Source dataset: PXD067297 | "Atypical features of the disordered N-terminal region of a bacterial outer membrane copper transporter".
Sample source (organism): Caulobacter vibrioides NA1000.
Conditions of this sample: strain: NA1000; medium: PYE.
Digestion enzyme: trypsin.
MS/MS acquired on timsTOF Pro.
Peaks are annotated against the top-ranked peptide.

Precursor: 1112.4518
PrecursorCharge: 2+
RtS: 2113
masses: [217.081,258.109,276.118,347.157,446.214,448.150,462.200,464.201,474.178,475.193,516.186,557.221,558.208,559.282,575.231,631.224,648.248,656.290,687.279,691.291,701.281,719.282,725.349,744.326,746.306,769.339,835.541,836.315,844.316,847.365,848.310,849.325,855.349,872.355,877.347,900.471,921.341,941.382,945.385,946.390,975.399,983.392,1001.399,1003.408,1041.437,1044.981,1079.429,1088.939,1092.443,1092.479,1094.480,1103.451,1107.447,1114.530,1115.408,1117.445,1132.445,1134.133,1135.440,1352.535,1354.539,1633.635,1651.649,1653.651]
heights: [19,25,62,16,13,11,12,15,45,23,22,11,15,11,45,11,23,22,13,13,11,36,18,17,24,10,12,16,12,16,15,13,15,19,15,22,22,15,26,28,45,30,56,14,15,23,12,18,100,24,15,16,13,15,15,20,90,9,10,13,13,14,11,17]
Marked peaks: y2 +QE at 276.118, y3 +A at 347.157, y6 +DDA at 648.248, y7 +A at 719.282, y8 +E at 848.310, y10 +PF at 1092.443, y12 +EM at 1352.535, b2 +TD at 217.081, b4 +EQ at 474.178, b5 +T at 575.231, b8 +PAE at 872.355, b9 +E at 1001.399, b10 +M at 1132.445, y2-H2O at 258.109, y5-NH3 at 516.186, y6-NH3 at 631.224, y7-H2O at 701.281, b5-H2O at 557.221, b5-NH3 at 558.208, b8-NH3 at 855.349, b9-H2O at 983.392, b10-NH3 at 1115.408, prec-H2O++ at 1103.451
Leading candidate: TDEQTPAEEMPFEADDAAQE (99%)
Calculated mass: 2222.8798 Da | Mass error: +4.2 ppm | Backbone bonds with an ion: 11 of 19 | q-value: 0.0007 | Protein match: Protein GrpE (grpE, B8GXP4) | Taxon: Caulobacter vibrioides | Cleavage: one end was not made by the enzyme